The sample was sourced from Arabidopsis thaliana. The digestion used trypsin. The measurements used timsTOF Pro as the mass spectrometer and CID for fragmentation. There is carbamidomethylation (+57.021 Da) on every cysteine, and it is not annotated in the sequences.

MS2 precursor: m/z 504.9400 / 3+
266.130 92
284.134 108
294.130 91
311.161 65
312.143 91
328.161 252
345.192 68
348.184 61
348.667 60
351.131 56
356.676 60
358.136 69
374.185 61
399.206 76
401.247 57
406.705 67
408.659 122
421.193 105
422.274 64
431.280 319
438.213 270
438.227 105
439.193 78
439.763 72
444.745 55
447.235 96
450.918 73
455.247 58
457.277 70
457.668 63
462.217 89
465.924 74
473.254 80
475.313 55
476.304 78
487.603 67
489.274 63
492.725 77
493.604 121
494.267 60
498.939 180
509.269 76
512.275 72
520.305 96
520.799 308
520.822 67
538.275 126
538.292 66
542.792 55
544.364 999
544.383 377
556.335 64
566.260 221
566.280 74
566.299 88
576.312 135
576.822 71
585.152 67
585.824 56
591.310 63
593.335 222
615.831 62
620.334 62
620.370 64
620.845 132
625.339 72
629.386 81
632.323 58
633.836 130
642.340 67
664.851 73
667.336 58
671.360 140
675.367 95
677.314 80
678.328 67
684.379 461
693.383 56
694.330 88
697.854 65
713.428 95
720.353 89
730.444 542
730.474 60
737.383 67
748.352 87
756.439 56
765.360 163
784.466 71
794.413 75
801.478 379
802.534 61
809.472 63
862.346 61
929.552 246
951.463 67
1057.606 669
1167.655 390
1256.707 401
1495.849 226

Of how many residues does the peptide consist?
The peptide is 12 residues long.

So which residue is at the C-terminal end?
The residue is arginine (R).

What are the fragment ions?
431.28 -> y3, 544.36 -> y4, 730.44 -> y5, 801.48 -> y6, 401.25 -> y6(2+), 929.55 -> y7, 1057.61 -> y8, 593.34 -> y9(2+), 1256.71 -> y10, 328.16 -> b3, 713.43 -> y5-NH3, 784.47 -> y6-NH3, 520.80 -> y8-NH3(2+), 620.33 -> y10-NH3(2+), 684.38 -> y11-NH3(2+), 438.21 -> b4-H2O, 439.19 -> b4-NH3, 566.28 -> b5-H2O, 694.33 -> b6-H2O, 951.46 -> b8-H2O, 498.94 -> p-H2O(3+), 556.34 -> WLQK internal

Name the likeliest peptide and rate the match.
QQAQQQAWLQKR
Estimated probability: 99%